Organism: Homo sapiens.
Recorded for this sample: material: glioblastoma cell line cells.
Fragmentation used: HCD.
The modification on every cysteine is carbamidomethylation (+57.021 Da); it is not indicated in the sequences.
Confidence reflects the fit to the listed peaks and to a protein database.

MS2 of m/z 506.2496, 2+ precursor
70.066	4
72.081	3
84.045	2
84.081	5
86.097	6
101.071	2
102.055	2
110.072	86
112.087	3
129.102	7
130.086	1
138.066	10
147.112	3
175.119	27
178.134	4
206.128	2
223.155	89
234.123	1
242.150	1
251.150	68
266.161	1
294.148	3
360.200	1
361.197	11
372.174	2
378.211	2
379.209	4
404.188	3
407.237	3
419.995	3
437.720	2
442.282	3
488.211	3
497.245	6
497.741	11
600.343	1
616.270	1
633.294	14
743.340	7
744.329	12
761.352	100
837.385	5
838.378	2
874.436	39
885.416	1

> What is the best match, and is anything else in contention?
HIQQTNDR
Chance of being right: 0.90

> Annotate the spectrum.
- 84.045: immonium Q-17
- 86.097: immonium L/I
- 101.071: immonium Q
- 110.072: immonium H
- 112.087: immonium R-17
- 175.119: y1
- 223.155: a2
- 242.150: int(IQ)
- 251.150: b2
- 361.197: b3-18
- 372.174: y6-18^2
- 379.209: b3
- 404.188: y3
- 437.720: y7^2
- 488.211: y4-17
- 497.245: p-18^2
- 497.741: p-17^2
- 616.270: y5-17
- 633.294: y5
- 743.340: y6-18
- 744.329: y6-17
- 761.352: y6
- 837.385: b7
- 874.436: y7

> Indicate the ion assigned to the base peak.
The peak at m/z 761.352 is y6: the last 6 residues (QQTNDR), charge 1+.

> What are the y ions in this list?
y1, y3, y5, y6 and y7.

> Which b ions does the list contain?
b2, b3 and b7.